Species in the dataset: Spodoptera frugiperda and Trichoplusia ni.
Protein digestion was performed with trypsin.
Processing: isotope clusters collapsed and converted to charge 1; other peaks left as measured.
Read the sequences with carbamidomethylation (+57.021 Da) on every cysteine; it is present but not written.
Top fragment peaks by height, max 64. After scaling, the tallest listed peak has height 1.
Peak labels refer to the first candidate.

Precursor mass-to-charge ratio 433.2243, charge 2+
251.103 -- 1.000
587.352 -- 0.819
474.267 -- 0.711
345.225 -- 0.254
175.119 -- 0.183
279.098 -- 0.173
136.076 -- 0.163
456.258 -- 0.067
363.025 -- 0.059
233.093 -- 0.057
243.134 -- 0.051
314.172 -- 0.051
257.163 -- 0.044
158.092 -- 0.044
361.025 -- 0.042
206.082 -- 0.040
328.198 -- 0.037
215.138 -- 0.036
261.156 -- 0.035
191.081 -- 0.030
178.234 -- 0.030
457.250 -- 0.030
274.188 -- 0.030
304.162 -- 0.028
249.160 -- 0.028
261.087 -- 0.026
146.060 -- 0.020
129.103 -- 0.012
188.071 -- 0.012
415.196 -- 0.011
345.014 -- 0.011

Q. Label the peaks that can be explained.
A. 175.119 y1 +R, 274.188 y2 +V, 345.225 y3 +A, 474.267 y4 +E, 587.352 y5 +I, 279.098 b2 +DY, 158.092 y1-NH3, 257.163 y2-NH3, 328.198 y3-NH3, 456.258 y4-H2O, 261.087 b2-H2O, 251.103 a2, 215.138 internal IE-CO, 243.134 internal IE, 314.172 internal IEA, 136.076 imm Y

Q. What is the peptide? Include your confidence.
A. DYIEAVR [near certain]

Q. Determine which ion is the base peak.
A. For m/z 251.103, the assignment is a2: the first 2 residues (DY), charge 1+, minus CO.

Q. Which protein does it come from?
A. Myosin-I heavy chain isoform X1 (LOC118275869, A0A9R0EQR9, Spodoptera frugiperda), residues 2251 to 2257 (other genes whose proteins hold it: 1).